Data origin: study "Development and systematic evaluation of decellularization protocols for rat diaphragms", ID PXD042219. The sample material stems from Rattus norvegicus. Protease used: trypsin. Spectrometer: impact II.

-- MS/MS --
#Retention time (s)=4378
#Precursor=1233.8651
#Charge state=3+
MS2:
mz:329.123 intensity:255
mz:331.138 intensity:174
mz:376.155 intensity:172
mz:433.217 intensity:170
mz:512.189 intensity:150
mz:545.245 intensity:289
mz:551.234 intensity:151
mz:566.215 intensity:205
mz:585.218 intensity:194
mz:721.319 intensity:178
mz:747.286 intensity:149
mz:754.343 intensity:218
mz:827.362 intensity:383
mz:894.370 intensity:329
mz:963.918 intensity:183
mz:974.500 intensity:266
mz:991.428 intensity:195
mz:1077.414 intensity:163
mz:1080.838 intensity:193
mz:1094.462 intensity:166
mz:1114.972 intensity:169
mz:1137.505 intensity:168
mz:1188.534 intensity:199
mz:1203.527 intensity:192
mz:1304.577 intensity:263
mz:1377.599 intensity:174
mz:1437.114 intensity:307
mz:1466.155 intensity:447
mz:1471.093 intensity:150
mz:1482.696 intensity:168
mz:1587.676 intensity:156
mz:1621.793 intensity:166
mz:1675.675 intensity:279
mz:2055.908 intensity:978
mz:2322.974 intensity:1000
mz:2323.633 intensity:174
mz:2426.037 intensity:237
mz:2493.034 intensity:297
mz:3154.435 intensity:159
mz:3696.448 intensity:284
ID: unassigned
Precursor neutral mass: 3698.573 Da